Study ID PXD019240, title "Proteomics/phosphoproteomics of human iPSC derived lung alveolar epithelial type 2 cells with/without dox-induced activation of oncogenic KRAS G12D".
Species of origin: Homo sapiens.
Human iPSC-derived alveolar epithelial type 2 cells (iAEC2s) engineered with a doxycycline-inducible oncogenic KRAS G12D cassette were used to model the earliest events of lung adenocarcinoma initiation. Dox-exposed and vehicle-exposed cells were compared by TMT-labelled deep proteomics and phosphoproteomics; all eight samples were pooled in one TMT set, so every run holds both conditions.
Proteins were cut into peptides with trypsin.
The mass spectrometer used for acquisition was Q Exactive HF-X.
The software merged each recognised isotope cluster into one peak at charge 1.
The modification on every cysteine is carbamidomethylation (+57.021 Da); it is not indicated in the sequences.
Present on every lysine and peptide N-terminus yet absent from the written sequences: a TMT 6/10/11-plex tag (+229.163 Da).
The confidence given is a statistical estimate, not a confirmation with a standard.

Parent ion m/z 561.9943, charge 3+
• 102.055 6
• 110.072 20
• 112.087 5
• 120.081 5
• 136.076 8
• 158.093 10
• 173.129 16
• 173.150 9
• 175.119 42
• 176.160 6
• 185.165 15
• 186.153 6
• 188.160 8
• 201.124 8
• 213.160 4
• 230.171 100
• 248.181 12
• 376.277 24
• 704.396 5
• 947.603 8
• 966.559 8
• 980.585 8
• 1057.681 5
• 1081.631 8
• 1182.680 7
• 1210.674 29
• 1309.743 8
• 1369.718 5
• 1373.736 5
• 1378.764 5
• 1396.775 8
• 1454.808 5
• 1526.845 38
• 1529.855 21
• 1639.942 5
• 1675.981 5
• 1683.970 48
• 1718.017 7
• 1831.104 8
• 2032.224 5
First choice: TKYETEVSLR (confidence 0.99)
Modifications: only the fixed ones
Mass error: +0.1 ppm
Share of listed intensity explained: 54%
Source protein: Keratin, type I cuticular Ha5 (KRT35, Q92764)
Protein positions: 184-193
Protein's organism: Homo sapiens
Stretches of unproven order: T1-E4
Explained peaks: 102.055 -> imm. E | 112.087 -> imm. R-NH3 | 136.076 -> imm. Y | 158.093 -> y1-NH3 | 175.119 -> y1 | 230.171 -> tag ion | 704.396 -> y6 | 980.585 -> b4 | 1081.631 -> b5 | 1182.680 -> a6 | 1210.674 -> b6 | 1309.743 -> b7 | 1378.764 -> b8-H2O | 1396.775 -> b8 | 1683.970 -> parent